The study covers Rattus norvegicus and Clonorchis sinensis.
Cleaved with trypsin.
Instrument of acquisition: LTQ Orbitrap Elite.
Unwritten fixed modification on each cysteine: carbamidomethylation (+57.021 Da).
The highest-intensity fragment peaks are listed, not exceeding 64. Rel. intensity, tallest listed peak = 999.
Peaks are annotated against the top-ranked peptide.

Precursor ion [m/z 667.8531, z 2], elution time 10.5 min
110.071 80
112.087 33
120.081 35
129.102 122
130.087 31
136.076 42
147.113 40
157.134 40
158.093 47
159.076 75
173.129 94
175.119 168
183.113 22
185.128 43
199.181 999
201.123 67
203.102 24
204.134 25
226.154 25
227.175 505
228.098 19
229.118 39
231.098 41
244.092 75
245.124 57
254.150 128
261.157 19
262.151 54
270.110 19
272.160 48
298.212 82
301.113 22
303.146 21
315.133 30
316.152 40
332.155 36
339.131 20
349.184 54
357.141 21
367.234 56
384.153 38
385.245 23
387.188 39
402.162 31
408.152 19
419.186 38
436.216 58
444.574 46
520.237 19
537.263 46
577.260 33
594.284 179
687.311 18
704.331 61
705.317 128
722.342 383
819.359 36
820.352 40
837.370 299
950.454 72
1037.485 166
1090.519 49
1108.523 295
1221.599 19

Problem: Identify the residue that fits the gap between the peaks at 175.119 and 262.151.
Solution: gap=87.032; residue=serine (S); residue mass=87.032

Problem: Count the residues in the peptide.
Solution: 13 residues long.

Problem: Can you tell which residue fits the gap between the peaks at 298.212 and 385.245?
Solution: Gap of 87.033 observed, consistent with residue mass 87.032 for serine (S).

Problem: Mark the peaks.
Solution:
mz,ion
112.087,imm R-17
157.134,int(IA-28)
158.093,y1-17
159.076,int(AS)
173.129,int(SI-28)
175.119,y1
183.113,int(SI-18)
185.128,int(IA)
199.181,a2
201.123,int(SI)
227.175,b2
229.118,int(ID)
244.092,int(DQ)
245.124,y2-17
254.150,int(IAS-18)
262.151,y2
272.160,int(IAS)
298.212,b3
301.113,int(DQG)
316.152,int(SID)
332.155,y3-17
349.184,y3
367.234,b4-18
385.245,b4
387.188,int(ASID)
402.162,int(DQGT)
419.186,y8^2
436.216,y4
520.237,y5-17
537.263,y5
577.260,y6-17
594.284,y6
704.331,y7-18
705.317,y7-17
722.342,y7
819.359,y8-18
837.370,y8
950.454,y9
1037.485,y10
1090.519,y11-18
1108.523,y11
1221.599,y12

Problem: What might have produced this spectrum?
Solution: LIASIDQGTSSSR (99%)

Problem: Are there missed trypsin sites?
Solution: No missed cleavages.

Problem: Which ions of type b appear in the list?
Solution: b2, b3 and b4.